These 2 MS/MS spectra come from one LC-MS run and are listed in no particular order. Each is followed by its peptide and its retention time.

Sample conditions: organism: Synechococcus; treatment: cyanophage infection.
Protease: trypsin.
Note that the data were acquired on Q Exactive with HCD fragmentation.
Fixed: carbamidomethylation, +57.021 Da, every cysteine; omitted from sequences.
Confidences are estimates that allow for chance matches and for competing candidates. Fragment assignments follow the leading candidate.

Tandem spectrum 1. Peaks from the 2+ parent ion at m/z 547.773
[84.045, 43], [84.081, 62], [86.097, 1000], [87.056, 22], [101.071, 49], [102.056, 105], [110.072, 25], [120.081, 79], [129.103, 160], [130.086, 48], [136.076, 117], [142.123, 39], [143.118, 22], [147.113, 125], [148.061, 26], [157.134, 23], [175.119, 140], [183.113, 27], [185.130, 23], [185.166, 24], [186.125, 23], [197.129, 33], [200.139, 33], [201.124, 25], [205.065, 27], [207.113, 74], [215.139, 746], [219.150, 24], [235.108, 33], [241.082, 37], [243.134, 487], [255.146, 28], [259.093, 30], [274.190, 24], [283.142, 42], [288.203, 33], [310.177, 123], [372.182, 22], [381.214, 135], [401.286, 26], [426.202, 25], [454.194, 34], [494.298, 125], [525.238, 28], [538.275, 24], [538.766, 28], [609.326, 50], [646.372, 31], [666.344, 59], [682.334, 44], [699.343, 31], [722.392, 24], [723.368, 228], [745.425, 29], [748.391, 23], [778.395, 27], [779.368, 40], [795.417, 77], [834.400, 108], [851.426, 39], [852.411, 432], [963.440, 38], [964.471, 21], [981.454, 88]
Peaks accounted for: immonium E-H2O 84.045 | immonium K-NH3 84.081 | immonium L/I 86.097 | immonium E 102.056 | y1-H2O 129.103 | y1-NH3 130.086 | immonium Y 136.076 | y1 147.113 | int LA-CO 157.134 | int LA 185.130 | int AY-CO 207.113 | a2 215.139 | int AY 235.108 | int EE-H2O 241.082 | b2 243.134 | int EE 259.093 | y2 310.177 | y3 381.214 | y4 494.298 | prec-H2O(2+) 538.766 | y5 609.326 | y6 666.344 | y7 723.368 | y8-H2O 834.400 | y8 852.411 | y9-H2O 963.440 | y9 981.454
Assignment: LEEGGN[+0.9840]LAYK
Conf.: high
Other possibilities: nothing close
Eluted at 86.1 min

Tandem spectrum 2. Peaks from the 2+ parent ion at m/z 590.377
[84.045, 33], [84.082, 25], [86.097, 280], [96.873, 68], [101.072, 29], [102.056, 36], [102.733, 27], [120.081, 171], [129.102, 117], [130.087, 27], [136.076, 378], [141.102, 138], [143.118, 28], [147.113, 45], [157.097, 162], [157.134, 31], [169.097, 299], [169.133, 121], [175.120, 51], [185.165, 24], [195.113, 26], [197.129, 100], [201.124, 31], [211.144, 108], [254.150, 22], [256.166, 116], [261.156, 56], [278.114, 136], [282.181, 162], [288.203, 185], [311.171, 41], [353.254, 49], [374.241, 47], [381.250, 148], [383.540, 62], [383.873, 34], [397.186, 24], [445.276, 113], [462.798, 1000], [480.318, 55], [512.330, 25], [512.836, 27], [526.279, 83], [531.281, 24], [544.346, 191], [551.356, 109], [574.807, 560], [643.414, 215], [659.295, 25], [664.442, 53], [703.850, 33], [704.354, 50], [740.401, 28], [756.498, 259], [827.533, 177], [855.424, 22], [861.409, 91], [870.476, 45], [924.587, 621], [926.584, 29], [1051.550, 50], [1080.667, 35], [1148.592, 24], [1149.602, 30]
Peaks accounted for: immonium K-NH3 84.082 | immonium L/I 86.097 | a2 129.102 | y1-NH3 130.087 | int PA-CO 141.102 | y1 147.113 | b2 157.097 | int PA 169.097 | int VP-CO 169.133 | int VP 197.129 | int GVP 254.150 | b3 256.166 | y2 261.156 | int PAL 282.181 | y3 374.241 | int VPAL 381.250 | y4 445.276 | y9(2+) 462.798 | int PALVV 480.318 | y10(2+) 512.330 | y10(2+)+i 512.836 | y5 544.346 | int PALVVA 551.356 | y6 643.414 | y7 756.498 | y8 827.533 | y9 924.587
Assignment: VGVPALVVALNK
Conf.: high
Other possibilities: nothing close
Eluted at 171.6 min